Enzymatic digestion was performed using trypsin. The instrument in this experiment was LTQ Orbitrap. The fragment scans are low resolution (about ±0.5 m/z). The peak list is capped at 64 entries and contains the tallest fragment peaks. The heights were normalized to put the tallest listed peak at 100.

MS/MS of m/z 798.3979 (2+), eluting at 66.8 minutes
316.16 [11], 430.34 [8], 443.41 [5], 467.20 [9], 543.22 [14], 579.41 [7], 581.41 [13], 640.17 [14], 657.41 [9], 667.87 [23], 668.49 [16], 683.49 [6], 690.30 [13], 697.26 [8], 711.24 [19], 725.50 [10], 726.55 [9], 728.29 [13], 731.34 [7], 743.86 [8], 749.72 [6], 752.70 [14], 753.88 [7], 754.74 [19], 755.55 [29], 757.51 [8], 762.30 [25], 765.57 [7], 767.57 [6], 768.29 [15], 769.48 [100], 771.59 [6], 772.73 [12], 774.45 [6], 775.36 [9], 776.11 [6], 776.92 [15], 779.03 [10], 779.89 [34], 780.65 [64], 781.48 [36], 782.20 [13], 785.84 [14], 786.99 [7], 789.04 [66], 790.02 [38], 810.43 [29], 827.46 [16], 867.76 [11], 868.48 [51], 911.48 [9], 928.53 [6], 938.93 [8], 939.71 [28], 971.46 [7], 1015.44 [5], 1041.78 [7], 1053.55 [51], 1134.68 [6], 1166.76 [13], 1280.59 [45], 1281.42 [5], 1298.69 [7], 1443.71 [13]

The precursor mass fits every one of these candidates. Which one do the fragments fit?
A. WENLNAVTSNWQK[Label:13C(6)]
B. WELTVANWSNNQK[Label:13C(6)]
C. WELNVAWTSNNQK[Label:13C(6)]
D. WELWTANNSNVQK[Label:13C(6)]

A, i.e. WENLNAVTSNWQK[Label:13C(6)].

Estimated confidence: very high, 99%
Assignments: 467.20 is y3, 581.41 is y4, 668.49 is y5, 769.48 is y6, 868.48 is y7, 939.71 is y8, 1053.55 is y9, 1166.76 is y10, 1280.59 is y11, 316.16 is b2, 430.34 is b3, 543.22 is b4, 657.41 is b5, 728.29 is b6, 827.46 is b7, 928.53 is b8, 1015.44 is b9, 1443.71 is b12, 640.17 is b5-17, 711.24 is b6-17, 810.43 is b7-17, 911.48 is b8-17, 1298.69 is b11-17, 789.04 is precursor-18^2, 1281.42 is y11+i